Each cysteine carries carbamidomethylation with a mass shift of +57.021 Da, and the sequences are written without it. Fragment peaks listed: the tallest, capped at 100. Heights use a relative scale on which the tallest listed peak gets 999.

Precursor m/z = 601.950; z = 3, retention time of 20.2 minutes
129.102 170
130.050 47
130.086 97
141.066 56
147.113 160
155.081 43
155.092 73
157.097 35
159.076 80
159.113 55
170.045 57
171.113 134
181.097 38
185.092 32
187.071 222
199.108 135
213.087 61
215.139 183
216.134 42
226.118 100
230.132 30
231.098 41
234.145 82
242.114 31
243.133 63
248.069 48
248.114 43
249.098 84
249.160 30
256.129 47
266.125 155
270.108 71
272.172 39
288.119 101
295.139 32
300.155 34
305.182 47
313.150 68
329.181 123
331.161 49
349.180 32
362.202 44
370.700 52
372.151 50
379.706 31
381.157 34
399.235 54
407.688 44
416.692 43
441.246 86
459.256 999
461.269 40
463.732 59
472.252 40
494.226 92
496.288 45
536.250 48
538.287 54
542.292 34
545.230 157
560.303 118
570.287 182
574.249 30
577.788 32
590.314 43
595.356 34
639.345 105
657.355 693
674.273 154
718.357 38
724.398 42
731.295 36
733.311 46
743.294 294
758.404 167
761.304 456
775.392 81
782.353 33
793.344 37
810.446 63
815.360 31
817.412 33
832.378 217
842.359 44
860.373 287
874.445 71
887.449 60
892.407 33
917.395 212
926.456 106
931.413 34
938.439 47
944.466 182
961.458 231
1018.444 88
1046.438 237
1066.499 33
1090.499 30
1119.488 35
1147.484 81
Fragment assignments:
y1: 147.113
y2: 234.145
y3: 305.182
y4: 362.202
y5: 459.256
y5^2: 230.132
y6: 560.303
y7: 657.355
y7^2: 329.181
y8: 758.404
y8^2: 379.706
y9: 887.449
y10: 944.466
b5: 545.230
b6: 674.273
b7: 761.304
b7^2: 381.157
b8: 860.373
b9: 917.395
b10: 1046.438
b11: 1147.484
b11^2: 574.249
y1-H2O: 129.102
y1-NH3: 130.086
y2-H2O: 216.134
y5-H2O: 441.246
y6-H2O: 542.292
y7-H2O: 639.345
y8-H2O^2: 370.700
y10-H2O: 926.456
y10-H2O^2: 463.732
b7-H2O: 743.294
b7-H2O^2: 372.151
b8-H2O: 842.359
a7: 733.311
a8: 832.378
a10: 1018.444
a11: 1119.488
internal AS-H2O: 141.066
internal PG: 155.081
internal VG: 157.097
internal AS: 159.076
internal TP-CO: 171.113
internal TP-H2O: 181.097
internal GE: 187.071
internal TP: 199.108
internal ET-H2O: 213.087
internal PGA: 226.118
internal ET: 231.098
internal TPG: 256.129
internal GET-H2O: 270.108
internal GET: 288.119
internal TPT: 300.155
internal PGAS: 313.150
Putative peptide: TDRGDESVGETPTPGASK (firm, 99%)
Modifications: none | Elemental formula: C72H118N22O32 | Calculated monoisotopic mass: 1802.8282 Da | Bonds covered: 13 of 17 | Precursor neutral mass: 1802.828 Da

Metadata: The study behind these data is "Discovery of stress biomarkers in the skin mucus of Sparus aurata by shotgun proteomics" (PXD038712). The material is from Sparus aurata. The sample: material: skin mucus; treatment: hypoxia. The peptides result from digestion with trypsin. Instrument: Q Exactive.